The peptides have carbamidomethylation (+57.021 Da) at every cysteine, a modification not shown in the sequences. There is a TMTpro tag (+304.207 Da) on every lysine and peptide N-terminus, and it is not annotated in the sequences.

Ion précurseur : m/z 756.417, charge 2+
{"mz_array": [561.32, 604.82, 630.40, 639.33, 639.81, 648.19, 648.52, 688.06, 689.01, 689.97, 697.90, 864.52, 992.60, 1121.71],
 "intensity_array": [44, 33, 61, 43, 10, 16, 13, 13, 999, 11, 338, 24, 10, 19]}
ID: FAELVGAESSVV
Chance of being right: 90%
Chemical formula: C62[13C]7H111N13[15N]2O22
Calculated mass: 1510.8204 Da
Cleavages seen: 3 of 11
Species: Streptomyces formicae
Cleavage: one end was not made by the enzyme
Ions assigned: y7-18 630.40; b5 864.52; b7 992.60; b8 1121.71

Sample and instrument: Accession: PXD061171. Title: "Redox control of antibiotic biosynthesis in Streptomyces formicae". Taxon: Streptomyces formicae. Proteins were cut into peptides with trypsin. Data were collected with CID fragmentation on Orbitrap Eclipse. Fragment masses are of low resolution, good to about 0.5 m/z.